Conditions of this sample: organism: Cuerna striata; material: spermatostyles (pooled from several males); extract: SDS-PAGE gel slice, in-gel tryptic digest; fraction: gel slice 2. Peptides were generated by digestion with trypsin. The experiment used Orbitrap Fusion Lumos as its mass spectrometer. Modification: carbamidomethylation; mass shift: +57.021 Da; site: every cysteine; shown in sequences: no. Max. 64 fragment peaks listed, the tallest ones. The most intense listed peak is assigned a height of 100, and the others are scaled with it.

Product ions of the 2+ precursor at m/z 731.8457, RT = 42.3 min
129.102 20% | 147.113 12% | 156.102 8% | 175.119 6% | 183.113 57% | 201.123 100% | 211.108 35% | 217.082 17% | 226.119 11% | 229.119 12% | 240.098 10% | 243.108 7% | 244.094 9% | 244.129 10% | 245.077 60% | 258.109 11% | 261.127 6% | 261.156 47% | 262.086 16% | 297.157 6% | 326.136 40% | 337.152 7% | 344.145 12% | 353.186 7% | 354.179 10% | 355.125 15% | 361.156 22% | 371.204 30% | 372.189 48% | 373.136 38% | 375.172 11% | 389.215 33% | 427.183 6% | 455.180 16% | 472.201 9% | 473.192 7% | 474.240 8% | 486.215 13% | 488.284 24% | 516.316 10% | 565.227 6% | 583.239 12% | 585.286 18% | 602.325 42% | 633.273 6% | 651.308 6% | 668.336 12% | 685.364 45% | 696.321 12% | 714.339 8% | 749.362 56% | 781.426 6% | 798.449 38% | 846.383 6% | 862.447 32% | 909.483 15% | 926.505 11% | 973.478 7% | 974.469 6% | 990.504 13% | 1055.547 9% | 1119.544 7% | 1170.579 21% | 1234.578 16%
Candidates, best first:
1) EVDEQIM(+15.99)NVQNK (prob. 0.99)
Mods: oxidation on M7; Intensity explained: 81%; Backbone bonds with an ion: 10 of 11; Protein match: Tubulin beta chain (g.28965, A0A1B6FQ04); Position in protein: 325-336
Annotation: y1-H2O+ = 129.10, y1+ = 147.11, a2+ = 201.12, b2-H2O+ = 211.11, internal DE-CO = 217.08, b2+ = 229.12, internal EQ-H2O = 240.10, internal QN = 243.11, y2-NH3+ = 244.13, internal DE = 245.08, internal EQ = 258.11, internal IM(+15.99) = 261.13, y2+ = 261.16, internal M(+15.99)N = 262.09, b3-H2O+ = 326.14, b3+ = 344.15, internal DEQ-H2O = 355.13, internal M(+15.99)NV = 361.16, y3-H2O+ = 371.20, y3-NH3+ = 372.19, internal DEQ = 373.14, internal IM(+15.99)N = 375.17, y3+ = 389.22, b4-H2O+ = 455.18, internal VDEQ = 472.20, b4+ = 473.19, internal IM(+15.99)NV = 474.24, y4+ = 488.28, b5-H2O+ = 583.24, y5+ = 602.33, y6-CH4SO+ = 685.36, b6-H2O+ = 696.32, y6+ = 749.36, y7-CH4SO+ = 798.45, y7+ = 862.45, y8-CH4SO+ = 926.51, y8-NH3+ = 973.48, y8+ = 990.50, y9-CH4SO+ = 1055.55, y9+ = 1119.54, y10-CH4SO+ = 1170.58, y10+ = 1234.58